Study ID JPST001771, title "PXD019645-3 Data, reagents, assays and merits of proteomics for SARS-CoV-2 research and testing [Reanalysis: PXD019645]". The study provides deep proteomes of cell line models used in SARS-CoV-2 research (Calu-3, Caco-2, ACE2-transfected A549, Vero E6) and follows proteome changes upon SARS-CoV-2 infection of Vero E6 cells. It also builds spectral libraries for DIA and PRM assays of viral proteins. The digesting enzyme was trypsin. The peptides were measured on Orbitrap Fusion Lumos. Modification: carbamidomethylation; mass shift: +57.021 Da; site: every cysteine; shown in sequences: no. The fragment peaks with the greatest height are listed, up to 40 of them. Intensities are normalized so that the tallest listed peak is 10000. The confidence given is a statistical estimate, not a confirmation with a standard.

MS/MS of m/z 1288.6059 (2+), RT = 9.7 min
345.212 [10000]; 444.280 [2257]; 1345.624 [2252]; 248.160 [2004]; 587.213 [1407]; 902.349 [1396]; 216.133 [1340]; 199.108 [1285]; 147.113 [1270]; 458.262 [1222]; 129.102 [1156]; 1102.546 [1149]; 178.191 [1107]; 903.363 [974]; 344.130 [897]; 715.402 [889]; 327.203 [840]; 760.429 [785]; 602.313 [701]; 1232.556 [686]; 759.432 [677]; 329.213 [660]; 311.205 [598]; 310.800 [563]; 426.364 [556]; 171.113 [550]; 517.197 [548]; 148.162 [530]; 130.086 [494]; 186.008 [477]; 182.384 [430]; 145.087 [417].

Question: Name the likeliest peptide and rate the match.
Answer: SKLESGLTNGDEPMDQDLSDVPTK
ID confidence: 0.99
Also possible: -

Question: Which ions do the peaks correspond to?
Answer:
- 129.102: y1-H2O
- 130.086: y1-NH3
- 147.113: y1
- 171.113: int(GL)
- 199.108: b2-NH3
- 216.133: b2
- 248.160: y2
- 311.205: b3-H2O
- 327.203: y3-H2O
- 329.213: b3
- 344.130: int(PMD)
- 345.212: y3
- 444.280: y4
- 458.262: b4
- 587.213: int(PMDQD)
- 602.313: b6
- 715.402: b7
- 759.432: y7
- 1102.546: b11
- 1345.624: y12

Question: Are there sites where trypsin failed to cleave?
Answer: Missed cleavages: 1; C-terminal to K2.

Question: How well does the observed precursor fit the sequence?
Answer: Expected m/z 1288.6052; deviation +0.5 ppm.

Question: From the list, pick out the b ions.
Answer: b2, b3, b4, b6, b7 and b11.